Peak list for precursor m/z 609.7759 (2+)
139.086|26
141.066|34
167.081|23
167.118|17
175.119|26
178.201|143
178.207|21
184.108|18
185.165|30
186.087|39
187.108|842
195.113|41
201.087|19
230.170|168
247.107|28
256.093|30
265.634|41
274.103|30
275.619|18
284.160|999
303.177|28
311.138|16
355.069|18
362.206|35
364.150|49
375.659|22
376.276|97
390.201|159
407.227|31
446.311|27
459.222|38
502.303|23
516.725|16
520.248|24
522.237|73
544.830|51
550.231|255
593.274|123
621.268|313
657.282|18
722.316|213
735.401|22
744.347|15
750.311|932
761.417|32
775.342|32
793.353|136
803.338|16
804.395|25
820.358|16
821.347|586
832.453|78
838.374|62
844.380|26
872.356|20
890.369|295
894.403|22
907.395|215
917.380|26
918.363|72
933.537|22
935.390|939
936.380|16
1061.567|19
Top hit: (+229.16)-C(+57.02)C(+57.02)AEANPPA
Posterior probability: 99%
Alternative assignments: nothing close
Mods: a TMT 6/10/11-plex tag on the N-terminus, carbamidomethylation on C1 and carbamidomethylation on C2
Monoisotopic mass: 1217.5372 Da
Error: +0.1 ppm
Intensity explained: 79%
Bonds covered: 7 of 8
Protein match: Albumin (Alb, P07724)
Location: 384-392
Species: Mus musculus
Measured neutral mass: 1217.537 Da
Specificity: one end was not made by the enzyme
Peak annotations: 187.108: y2, 284.160: y3, 390.201: b1, 550.231: b2, 621.268: b3, 750.311: b4, 821.347: b5, 935.390: b6, 803.338: b5-H2O, 917.380: b6-H2O, 918.363: b6-NH3, 362.206: a1, 522.237: a2, 593.274: a3, 722.316: a4, 793.353: a5, 907.395: a6, 167.118: PP-CO internal, 186.087: AN internal, 195.113: PP internal, 201.087: AE internal, 230.170: tag ion

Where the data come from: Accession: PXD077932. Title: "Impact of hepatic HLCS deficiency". The analysed material came from Mus musculus. Proteins were cut into peptides with trypsin. Instrument: Orbitrap Fusion Lumos, HCD.